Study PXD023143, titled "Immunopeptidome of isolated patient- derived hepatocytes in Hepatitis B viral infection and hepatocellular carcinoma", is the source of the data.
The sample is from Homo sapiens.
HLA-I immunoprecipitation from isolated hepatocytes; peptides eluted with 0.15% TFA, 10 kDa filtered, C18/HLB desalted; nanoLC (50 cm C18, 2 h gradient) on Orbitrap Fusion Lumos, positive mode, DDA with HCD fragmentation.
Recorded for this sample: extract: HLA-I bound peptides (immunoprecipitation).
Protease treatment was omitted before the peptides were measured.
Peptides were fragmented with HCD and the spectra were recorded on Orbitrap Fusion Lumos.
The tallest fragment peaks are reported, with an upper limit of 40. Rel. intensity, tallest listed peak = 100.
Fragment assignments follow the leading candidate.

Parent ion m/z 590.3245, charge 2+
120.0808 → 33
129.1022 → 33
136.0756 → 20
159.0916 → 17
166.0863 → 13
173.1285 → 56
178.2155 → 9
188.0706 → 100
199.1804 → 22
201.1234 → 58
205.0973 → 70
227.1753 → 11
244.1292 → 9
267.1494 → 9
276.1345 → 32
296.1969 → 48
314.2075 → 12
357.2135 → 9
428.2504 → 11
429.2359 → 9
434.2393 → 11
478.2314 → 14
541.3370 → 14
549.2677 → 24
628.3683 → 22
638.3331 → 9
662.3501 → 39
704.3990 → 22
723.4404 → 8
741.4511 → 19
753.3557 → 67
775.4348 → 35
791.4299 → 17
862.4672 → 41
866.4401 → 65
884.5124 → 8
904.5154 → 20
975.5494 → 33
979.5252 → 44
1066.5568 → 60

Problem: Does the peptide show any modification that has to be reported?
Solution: Nope.

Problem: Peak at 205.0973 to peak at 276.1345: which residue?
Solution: The distance between the peaks is 71.0372, which fits the residue mass of alanine (A), 71.0371.

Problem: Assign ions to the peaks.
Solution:
mz,ion
205.0973,y1 +W
276.1345,y2 +A
638.3331,y5 +KAY
753.3557,y6 +D
866.4401,y7 +L
979.5252,y8 +L
1066.5568,y9 +S
201.1234,b2 +IS
314.2075,b3 +L
741.4511,b7
904.5154,b8 +Y
975.5494,b9 +A
296.1969,b3-18
723.4404,b7-18
173.1285,a2
199.1804,internal-LL-28
227.1753,internal-LL
244.1292,internal-DK
357.2135,internal-LDK
428.2504,internal-LDKA
429.2359,internal-SLLD
434.2393,internal-KAYA
478.2314,internal-DKAY
136.0756,Imm-Y
159.0916,Imm-W

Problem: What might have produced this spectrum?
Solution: ISLLDKAYAW
Conf.: very high
Other possibilities: none

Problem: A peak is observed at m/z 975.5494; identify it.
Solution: Peak at m/z 975.5494, assigned b9: the first 9 residues (ISLLDKAYA), charge 1+.

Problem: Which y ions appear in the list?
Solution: y1, y2, y5, y6, y7, y8 and y9.

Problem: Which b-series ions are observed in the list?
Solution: b2, b3, b7, b8 and b9.